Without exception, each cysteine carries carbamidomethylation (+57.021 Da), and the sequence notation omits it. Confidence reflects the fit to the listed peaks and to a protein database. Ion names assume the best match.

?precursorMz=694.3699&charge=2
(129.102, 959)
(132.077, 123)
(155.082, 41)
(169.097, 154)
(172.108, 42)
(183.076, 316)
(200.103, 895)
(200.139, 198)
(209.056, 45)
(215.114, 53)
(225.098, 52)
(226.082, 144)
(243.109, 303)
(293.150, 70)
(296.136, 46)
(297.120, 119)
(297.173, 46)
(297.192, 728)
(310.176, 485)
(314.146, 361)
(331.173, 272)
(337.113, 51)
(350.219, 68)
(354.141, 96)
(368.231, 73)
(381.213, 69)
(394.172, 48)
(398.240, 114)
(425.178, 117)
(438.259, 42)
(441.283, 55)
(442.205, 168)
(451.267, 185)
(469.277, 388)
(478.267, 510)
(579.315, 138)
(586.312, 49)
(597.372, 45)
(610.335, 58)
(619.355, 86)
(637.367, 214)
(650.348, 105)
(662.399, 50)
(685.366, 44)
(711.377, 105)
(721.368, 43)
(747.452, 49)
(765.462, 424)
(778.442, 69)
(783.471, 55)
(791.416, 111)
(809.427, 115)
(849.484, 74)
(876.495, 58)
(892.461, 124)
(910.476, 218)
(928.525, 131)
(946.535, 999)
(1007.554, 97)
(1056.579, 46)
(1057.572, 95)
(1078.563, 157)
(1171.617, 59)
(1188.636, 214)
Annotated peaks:
* 310.176 = y2 +KY
* 381.213 = y3 +A
* 478.267 = y4 +P
* 579.315 = y5 +T
* 650.348 = y6 +A
* 778.442 = y7 +K
* 849.484 = y8 +A
* 946.535 = y9 +P
* 1188.636 = y11 +NQ
* 200.103 = b2 +AQ
* 314.146 = b3 +N
* 442.205 = b4 +Q
* 809.427 = b8
* 910.476 = b9 +T
* 1078.563 = b11 +PA
* 293.150 = y2-NH3
* 928.525 = y9-H2O
* 1056.579 = y10-H2O
* 1057.572 = y10-NH3
* 1171.617 = y11-NH3
* 586.312 = y11-NH3²⁺
* 183.076 = b2-NH3
* 296.136 = b3-H2O
* 297.120 = b3-NH3
* 425.178 = b4-NH3
* 721.368 = b7-NH3
* 791.416 = b8-H2O
* 892.461 = b9-H2O
* 172.108 = a2
* 685.366 = p-H2O²⁺
* 169.097 = PA internal
* 200.139 = AK internal
* 215.114 = QN-CO internal
* 243.109 = QN internal
* 297.192 = PAK internal
* 368.231 = PAKA internal
* 398.240 = KATP internal
* 469.277 = PAKAT internal
First choice: AQNQPAKATPAKY 99%
Chemical formula: C61H98N18O19
Matched intensity: 70%
Protein match: Peptidase_M16 domain-containing protein (ucr-2.1, G5EDD1)
Residues: 237-249
Taxon: Caenorhabditis elegans
Residues whose order the peaks leave open: A1-Q2, K12-Y13

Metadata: Source organism: Caenorhabditis elegans. Proteolysis: chymotrypsin.